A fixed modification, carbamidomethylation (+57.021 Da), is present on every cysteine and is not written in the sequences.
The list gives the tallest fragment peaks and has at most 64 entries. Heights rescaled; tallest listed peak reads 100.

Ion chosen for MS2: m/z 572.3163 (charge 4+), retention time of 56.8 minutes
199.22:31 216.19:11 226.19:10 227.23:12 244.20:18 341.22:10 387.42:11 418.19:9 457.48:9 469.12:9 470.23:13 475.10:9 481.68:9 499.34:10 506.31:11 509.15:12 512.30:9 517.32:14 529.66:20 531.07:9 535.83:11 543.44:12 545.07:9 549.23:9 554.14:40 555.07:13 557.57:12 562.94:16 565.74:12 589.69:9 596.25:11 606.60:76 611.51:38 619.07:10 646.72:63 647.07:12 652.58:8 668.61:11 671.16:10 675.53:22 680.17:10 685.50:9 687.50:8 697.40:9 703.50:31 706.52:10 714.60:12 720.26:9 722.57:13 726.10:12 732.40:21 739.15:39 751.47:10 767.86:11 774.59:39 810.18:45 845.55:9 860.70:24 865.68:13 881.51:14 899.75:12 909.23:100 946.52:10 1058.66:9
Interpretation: IINEPTAAAIAYGLDKKVGGER
Probability correct: 99%
Calculated monoisotopic mass: 2285.2379 Da
Error: -0.8 ppm
Explained intensity: 52%
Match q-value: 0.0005
Protein: Heat shock cognate 71 kDa protein-like (LOC110089618, A0A6J0VCT5)
Residues: 172-193
Protein's organism: Pogona vitticeps
Residues the ladder does not order: G13-D15, G19-R22
Interpreted peaks: y18 2+ 909.23, y18 3+ 606.60, y12 2+ 646.72, y16 2+ 810.18, y14 2+ 739.15, y15 2+ 774.59, y11 2+ 611.51, y13 2+ 703.50, a2 199.22, y17 2+ 860.70, y5 517.32, b9 881.51, b4 470.23, b2 227.23, y7 2+ 387.42, b3 341.22, b5-H2O 549.23, y4 418.19, y10 1058.66

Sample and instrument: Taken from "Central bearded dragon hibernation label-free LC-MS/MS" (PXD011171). Sample organism: Pogona vitticeps. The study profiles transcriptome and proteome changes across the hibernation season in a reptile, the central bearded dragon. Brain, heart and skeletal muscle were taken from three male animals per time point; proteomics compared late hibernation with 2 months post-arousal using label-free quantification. Digestion protease: trypsin. Instrument: Orbitrap Fusion Lumos. Fragment masses are of low resolution, good to about 0.5 m/z.